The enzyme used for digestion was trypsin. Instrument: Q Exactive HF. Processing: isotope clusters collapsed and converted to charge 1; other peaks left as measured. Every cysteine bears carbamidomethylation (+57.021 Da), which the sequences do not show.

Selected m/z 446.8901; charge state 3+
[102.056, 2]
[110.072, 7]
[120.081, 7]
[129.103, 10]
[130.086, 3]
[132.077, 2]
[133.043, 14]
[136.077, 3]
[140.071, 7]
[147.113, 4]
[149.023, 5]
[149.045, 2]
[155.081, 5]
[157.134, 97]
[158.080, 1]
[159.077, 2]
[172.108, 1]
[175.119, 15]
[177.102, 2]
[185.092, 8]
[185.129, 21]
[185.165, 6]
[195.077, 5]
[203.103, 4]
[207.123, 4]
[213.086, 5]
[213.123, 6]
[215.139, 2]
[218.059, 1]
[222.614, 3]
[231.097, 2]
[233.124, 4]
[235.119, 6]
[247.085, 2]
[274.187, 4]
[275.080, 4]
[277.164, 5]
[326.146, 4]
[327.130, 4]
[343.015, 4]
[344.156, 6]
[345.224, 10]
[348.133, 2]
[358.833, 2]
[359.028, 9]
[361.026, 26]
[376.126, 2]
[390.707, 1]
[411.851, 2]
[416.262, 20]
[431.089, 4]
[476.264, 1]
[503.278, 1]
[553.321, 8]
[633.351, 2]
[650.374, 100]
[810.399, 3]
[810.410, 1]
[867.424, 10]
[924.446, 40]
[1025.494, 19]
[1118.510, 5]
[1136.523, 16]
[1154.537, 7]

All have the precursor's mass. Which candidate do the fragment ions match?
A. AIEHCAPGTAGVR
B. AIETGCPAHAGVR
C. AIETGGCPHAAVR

Best fit: C
Matched fragment ions of the b and y series: 5 for A, 7 for B and 13 for C.

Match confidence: 99%
Fragment matches: {"102.056": "imm E", "110.072": "imm H", "133.043": "imm C(cam)", "157.134": "a2", "159.077": "int(TG)", "175.119": "y1", "185.129": "b2", "203.103": "int(ET-CO)", "207.123": "int(PH-CO)", "213.086": "int(ET-H2O)", "218.059": "int(GC)", "231.097": "int(ET)", "235.119": "int(PH)", "274.187": "y2", "275.080": "int(GGC)", "277.164": "y5²⁺", "345.224": "y3", "376.126": "int(TGGC)", "416.262": "y4", "476.264": "int(PHAAV)", "553.321": "y5", "633.351": "y6-NH3", "650.374": "y6", "810.399": "y7", "867.424": "y8", "924.446": "y9", "1025.494": "y10", "1136.523": "y11-H2O", "1154.537": "y11"}